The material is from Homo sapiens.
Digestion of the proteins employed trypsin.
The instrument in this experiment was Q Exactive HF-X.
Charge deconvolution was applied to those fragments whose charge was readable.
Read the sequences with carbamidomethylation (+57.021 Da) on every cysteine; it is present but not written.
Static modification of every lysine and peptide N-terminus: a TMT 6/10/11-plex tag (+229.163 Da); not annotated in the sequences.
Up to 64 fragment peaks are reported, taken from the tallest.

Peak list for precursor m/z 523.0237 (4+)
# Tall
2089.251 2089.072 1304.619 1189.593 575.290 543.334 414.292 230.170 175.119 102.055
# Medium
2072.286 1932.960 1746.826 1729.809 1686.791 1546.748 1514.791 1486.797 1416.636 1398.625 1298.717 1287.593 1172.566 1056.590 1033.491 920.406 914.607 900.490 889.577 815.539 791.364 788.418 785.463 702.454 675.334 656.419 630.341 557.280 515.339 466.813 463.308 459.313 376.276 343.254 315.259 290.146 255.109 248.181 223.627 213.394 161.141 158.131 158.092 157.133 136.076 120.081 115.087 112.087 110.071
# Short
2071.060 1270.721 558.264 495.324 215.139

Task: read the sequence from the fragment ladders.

For the precursor at m/z 523.0237 in charge state 4+, the neutral mass is 2088.066 Da.

Here is the y series, read from the C-terminus and starting from water plus a proton (19.018):
y1 175.119: +156.101 = R
y2 290.146: +115.027 = D
y4 575.290: +285.144 = possibly E + R, or V + W (order not shown)
y6 791.364: +216.074 = possibly D + T, or E + S (order not shown)
y7 920.406: +129.042 = E
y8 1033.491: +113.085 = L/I
y9 1189.593: +156.102 = R
y10 1304.619: +115.026 = D
y12 1546.748: +242.129 = possibly E + L/I (order not shown)
y14 1746.826: +200.078 = possibly A + E (order not shown)
From the last y ion to the intact peptide (MH+): 342.25 = L/I with the terminal +229.16

b series | from N-terminus | start H+ (1.007):
b1 343.254: +342.247 = L/I with the terminal +229.16
b2 414.292: +71.038 = A
b3 543.334: +129.042 = E
b4 656.419: +113.085 = L/I
b5 785.463: +129.044 = E
b6 900.490: +115.027 = D
b7 1056.590: +156.100 = R
b9 1298.717: +242.127 = possibly E + L/I (order not shown)
b11 1514.791: +216.074 = possibly D + T, or E + S (order not shown)

Result: LAELEDRLE<gap 216.074><gap 285.144>DR, incomplete where a mass is shown. L is written for L/I.

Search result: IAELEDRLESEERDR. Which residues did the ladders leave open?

216.074 = SE (calculated 216.075)
285.144 = ER (calculated 285.144)
Its calculated mass is 2088.065 Da, and the precursor gives 2088.066.

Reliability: 99%
Fragment ions: 2089.072 parent+; 575.290 y4+; 230.170 tag ion; 175.119 y1+; 543.334 b3+; 1304.619 y10+; 1189.593 y9+; 414.292 b2+; 102.055 imm. E; 343.254 b1+; 1033.491 y8+; 791.364 y6+; 1546.748 y12+; 1514.791 b11+; 1729.809 y14-NH3+; 656.419 b4+; 1486.797 a11+; 1416.636 y11-NH3+; 112.087 imm. R-NH3; 315.259 a1+; 290.146 y2+; 1287.593 y10-NH3+; 557.280 y4-H2O+; 785.463 b5+; 223.627 y3++; 515.339 a3+; 1298.717 b9+; 1746.826 y14+; 158.092 y1-NH3+; 920.406 y7+; 1172.566 y9-NH3+; 900.490 b6+; 1056.590 b7+; 1270.721 a9+; 558.264 y4-NH3+